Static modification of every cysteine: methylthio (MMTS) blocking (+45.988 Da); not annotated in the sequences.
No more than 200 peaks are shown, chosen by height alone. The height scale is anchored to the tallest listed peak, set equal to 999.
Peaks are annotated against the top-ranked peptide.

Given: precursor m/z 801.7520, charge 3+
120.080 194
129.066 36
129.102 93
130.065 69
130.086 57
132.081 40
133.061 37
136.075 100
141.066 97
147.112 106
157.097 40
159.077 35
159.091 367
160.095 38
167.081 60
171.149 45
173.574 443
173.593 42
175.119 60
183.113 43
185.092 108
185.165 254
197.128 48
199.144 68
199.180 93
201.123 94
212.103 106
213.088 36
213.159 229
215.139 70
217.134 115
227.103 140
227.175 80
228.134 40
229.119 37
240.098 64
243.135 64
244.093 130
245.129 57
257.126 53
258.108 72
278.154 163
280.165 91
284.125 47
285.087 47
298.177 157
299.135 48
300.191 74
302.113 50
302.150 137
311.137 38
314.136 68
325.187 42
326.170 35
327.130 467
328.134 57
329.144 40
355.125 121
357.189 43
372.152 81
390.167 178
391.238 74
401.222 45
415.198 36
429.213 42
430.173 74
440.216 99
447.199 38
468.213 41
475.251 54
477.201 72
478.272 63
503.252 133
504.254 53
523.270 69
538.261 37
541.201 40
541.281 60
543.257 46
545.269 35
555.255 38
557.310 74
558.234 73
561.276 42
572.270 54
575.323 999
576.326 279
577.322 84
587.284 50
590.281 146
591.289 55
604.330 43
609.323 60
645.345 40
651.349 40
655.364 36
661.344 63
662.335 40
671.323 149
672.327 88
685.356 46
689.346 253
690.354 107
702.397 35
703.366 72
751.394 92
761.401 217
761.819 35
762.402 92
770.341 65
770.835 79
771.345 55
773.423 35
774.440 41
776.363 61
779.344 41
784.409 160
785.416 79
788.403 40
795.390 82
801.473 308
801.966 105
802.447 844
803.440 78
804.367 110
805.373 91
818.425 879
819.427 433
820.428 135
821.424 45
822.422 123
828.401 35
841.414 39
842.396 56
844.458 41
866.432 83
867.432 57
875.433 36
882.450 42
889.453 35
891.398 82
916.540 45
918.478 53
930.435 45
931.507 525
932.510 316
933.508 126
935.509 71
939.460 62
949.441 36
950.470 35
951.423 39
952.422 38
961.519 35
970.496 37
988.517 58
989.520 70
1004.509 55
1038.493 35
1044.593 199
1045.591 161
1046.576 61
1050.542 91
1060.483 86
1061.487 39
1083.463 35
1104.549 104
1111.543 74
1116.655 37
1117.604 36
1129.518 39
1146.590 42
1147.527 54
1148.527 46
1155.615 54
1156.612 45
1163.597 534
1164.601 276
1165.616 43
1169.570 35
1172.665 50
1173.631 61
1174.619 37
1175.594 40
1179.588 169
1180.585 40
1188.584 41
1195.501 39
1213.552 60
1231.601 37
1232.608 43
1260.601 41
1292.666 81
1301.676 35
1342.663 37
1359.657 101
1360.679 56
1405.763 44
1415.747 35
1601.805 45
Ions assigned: y1 at 147.112; y2 at 278.154; y3 at 391.238; y4 at 478.272; y5 at 575.323; y6 at 761.401; y7 at 818.425; y8 at 931.507; y9 at 1044.593; y12 at 1415.747; y13 at 1601.805; b2 at 213.159; b3 at 300.191; b6 at 689.346; b8 at 988.517; b10 at 1231.601; b11 at 1359.657; y1-H2O at 129.102; y1-NH3 at 130.086; y5-H2O at 557.310; y10-NH3 at 1155.615; b8-H2O at 970.496; a2 at 185.165; int. LSP-H2O at 280.165; int. LSP at 298.177; int. SPE at 314.136; int. DQQ at 372.152; int. PEY at 390.167; int. LWD at 415.198; int. WDQ at 430.173; int. SPEY at 477.201; int. PEYL at 503.252; int. LWDQ at 543.257; int. WDQQ at 558.234; imm(Y) at 136.075; imm(W) at 159.091; imm(W) isotope at 160.095; int. PEYL isotope at 504.254; y5 isotope at 576.326; b6 isotope at 690.354; y6 isotope at 762.402; y7 isotope at 819.427; y7 2nd isotope at 820.428; y7 3rd isotope at 821.424; y8 isotope at 932.510; y8 2nd isotope at 933.508; b8 isotope at 989.520; y9 isotope at 1045.591; y10-NH3 isotope at 1156.612; b10 isotope at 1232.608
Candidate: VLSPEYLWDQQLLGWPSIMK
Reliability: 99%
PTMs: none
Chemical formula: C114H171N25O30S
Mass error: -0.1 ppm
Backbone bonds with an ion: 15 of 19
Protein's organism: Mus musculus
Measured neutral mass: 2402.234 Da
Order not shown by the fragments: V1-L2, P4-Y6, D9-Q10

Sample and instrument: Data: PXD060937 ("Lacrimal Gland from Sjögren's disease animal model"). This one is from Mus musculus. Experimental condition: material: lacrimal gland; strain: BALB/c; health: healthy control; time: 38 weeks of age; extract: urea lysate, S-Trap tryptic digest. Protease used: trypsin. The peptide ions were fragmented by HCD; the mass spectrometer was Orbitrap Fusion ETD.